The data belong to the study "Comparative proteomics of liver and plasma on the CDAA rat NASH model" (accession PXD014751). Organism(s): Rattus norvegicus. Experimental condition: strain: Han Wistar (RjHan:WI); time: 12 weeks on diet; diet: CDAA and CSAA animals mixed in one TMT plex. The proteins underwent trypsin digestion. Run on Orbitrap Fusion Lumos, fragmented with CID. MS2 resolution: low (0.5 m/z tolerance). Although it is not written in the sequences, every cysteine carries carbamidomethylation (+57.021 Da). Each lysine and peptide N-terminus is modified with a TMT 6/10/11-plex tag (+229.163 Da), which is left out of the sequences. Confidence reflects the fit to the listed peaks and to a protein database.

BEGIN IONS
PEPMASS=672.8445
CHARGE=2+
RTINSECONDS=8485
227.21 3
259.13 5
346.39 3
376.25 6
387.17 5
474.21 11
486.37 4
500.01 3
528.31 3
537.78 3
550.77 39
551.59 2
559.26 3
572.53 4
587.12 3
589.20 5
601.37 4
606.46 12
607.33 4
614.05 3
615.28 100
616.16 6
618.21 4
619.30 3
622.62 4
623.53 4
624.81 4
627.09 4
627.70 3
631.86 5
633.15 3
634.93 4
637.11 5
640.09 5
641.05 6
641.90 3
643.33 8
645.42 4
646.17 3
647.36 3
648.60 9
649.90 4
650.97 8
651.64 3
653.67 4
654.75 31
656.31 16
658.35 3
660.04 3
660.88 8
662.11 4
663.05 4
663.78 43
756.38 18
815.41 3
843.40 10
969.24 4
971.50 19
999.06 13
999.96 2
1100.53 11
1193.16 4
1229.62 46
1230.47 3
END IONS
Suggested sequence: GQLDLSQEEP
ID confidence: 99%
Also possible: none in contention
Formula: C54[13C]4H94N13[15N]O22
Precursor mass error: -2.0 ppm
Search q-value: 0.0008
From protein: Maspardin (Spg21, Q5XIC4)
Stretches of unproven order: G1-L3
Peak identities: 259.13 = a1; 387.17 = a2; 528.31 = b3; 589.20 = y5; 615.28 = a4; 643.33 = b4; 663.78 = precursor-H2O^2+; 756.38 = b5; 815.41 = a6; 843.40 = b6; 971.50 = b7; 1100.53 = b8; 1229.62 = b9; 1230.47 = b9 isotope